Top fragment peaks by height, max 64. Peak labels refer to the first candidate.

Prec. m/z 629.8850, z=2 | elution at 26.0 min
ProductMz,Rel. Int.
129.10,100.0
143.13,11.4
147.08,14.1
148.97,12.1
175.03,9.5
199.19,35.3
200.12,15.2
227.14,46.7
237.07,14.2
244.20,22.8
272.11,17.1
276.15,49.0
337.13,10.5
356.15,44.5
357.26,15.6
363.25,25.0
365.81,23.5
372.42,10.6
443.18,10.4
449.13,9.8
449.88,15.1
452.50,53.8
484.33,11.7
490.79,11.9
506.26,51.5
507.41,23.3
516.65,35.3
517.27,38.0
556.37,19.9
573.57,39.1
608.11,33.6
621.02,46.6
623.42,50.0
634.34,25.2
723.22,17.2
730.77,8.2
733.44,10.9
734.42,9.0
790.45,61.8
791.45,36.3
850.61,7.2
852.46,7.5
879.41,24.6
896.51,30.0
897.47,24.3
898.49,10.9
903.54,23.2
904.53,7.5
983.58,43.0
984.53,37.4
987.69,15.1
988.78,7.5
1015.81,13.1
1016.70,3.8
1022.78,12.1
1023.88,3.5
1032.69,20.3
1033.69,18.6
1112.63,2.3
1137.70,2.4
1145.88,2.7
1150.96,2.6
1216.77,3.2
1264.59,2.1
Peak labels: y1 175.03; a2 199.19; b2 227.14; y2 272.11; b3 356.15; b3 isotope 357.26; y8++ 452.50; y4 506.26; y4 isotope 507.41; y9++ 517.27; y10++ 573.57; precursor-H2O++ 621.02; y5 634.34; y6 733.44; y7 790.45; y7 isotope 791.45; b8 850.61; y8 903.54; y8 isotope 904.53; b9 987.69; b9 isotope 988.78; y9 1032.69
Candidate peptides:
1. LLELGVKPHPR (confidence 99%)
PTMs: none
Formula: C58H99N17O14
Calculated monoisotopic mass: 1257.7557 Da
Precursor error: -0.2 ppm
Backbone bonds with an ion: 10 of 10
Source protein: Protein FAM171A2 (Fam171a2, A2A699)
Protein positions: 639-649
Observed mass: 1257.755 Da

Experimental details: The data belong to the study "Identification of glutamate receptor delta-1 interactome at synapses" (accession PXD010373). The sample under study is from Mus musculus. Sample details: strain: Swiss; material: brain synaptic membrane fraction; time: postnatal day 15; extract: immunoprecipitation, on-bead tryptic digest. The proteins underwent trypsin digestion. The measurements used Orbitrap Fusion Lumos as the mass spectrometer and HCD for fragmentation. The fragment scans are low resolution (about ±0.5 m/z).